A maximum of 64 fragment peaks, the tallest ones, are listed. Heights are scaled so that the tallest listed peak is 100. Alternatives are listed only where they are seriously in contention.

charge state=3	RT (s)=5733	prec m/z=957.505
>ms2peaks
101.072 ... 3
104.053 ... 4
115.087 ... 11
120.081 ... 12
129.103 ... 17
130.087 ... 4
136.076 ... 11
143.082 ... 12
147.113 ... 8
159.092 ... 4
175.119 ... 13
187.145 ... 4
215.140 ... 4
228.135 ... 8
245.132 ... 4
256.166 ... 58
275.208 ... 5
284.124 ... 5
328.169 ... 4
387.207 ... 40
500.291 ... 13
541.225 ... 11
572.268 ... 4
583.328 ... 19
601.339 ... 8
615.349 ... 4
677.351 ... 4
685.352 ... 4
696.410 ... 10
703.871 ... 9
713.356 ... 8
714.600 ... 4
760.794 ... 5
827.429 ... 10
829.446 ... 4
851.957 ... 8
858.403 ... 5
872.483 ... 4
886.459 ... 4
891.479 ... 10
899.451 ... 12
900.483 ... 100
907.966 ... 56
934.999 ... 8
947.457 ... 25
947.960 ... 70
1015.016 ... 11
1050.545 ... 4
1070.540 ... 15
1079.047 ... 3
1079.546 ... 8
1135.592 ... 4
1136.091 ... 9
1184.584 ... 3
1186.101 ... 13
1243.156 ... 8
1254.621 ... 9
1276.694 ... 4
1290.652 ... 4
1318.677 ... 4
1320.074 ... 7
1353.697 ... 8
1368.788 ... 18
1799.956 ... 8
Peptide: [+43.0058]-VLMLTLQNDPPSLETGVQDKEMLKK
Confidence: very strong
Monoisotopic mass: 2869.4929 Da
Share of listed intensity explained: 52%
Species: Homo sapiens
Measured neutral mass: 2869.493 Da
Assignments:
y1	147.113
y2	275.208
y11	1276.694
y15(2+)	851.957
y16	1799.956
y16(2+)	900.483
y18(2+)	1015.016
y19(2+)	1079.047
y20(2+)	1135.592
b1	143.082
b2	256.166
b3	387.207
b4	500.291
b5	601.339
y1-H2O	129.103
y1-NH3	130.087
y19-NH3(2+)	1070.540
b5-H2O	583.328
b6-H2O	696.410
b24-H2O(2+)	1353.697
a1	115.087
LT-CO internal	187.145
LT internal	215.140
VQ internal	228.135
LM internal	245.132
Q immonium	101.072
M immonium	104.053
y19(2+)+i	1079.546
y20(2+)+i	1136.091

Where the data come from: Sampled organism(s): Homo sapiens. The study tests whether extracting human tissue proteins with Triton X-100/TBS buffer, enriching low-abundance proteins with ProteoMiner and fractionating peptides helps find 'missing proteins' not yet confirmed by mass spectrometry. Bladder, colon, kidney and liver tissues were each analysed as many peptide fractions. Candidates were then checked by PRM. Experimental condition: material: bladder tissue; method: LC-MS/MS, Q Exactive HF. Digestion was done with trypsin. Which fragmentation method? HCD.